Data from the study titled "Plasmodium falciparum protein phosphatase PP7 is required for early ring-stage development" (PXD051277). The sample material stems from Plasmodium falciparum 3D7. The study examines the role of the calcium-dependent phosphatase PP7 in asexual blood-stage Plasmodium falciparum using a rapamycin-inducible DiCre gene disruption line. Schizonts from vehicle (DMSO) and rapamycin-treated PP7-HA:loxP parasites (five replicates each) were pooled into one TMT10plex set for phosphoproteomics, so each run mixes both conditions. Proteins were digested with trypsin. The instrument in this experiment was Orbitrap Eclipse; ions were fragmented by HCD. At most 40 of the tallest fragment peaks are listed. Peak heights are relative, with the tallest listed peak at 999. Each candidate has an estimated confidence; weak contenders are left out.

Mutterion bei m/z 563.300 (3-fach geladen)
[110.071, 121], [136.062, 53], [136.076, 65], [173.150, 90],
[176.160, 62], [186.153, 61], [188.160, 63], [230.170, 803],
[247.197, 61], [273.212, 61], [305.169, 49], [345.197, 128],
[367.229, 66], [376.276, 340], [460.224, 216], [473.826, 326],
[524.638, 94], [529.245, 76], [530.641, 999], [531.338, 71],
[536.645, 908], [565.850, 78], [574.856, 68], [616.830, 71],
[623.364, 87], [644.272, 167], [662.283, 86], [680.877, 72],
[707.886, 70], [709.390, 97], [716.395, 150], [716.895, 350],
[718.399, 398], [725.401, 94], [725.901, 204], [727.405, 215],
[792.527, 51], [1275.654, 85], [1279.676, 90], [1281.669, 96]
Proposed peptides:
1) (tmt)-DDS(ph)DNVK(tmt)K(tmt): high
PTMs: a TMT 6/10/11-plex tag on the N-terminus, phosphorylation on S3, a TMT 6/10/11-plex tag on K7 and a TMT 6/10/11-plex tag on K8 | Chemical formula: C60[13C]12H122N14[15N]3O26P | Intensity explained: 45% | Bond coverage: 5 of 7 | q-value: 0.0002 | From protein: Transcription initiation factor IIF subunit beta, putative (PF3D7_1144600, Q8IHS1) | Position in protein: 65-72 | Organism: Plasmodium falciparum | Measured neutral mass: 1686.878 Da
Peak labels: whole tag at 230.17, b1 at 345.20, y1 at 376.28, b2 at 460.22, y4^2+ at 473.83, b3-98 at 529.25, precursor-98^3+ at 530.64, y5^2+ at 531.34, y6-98^2+ at 565.85, y7-98^2+ at 623.36, b4-98 at 644.27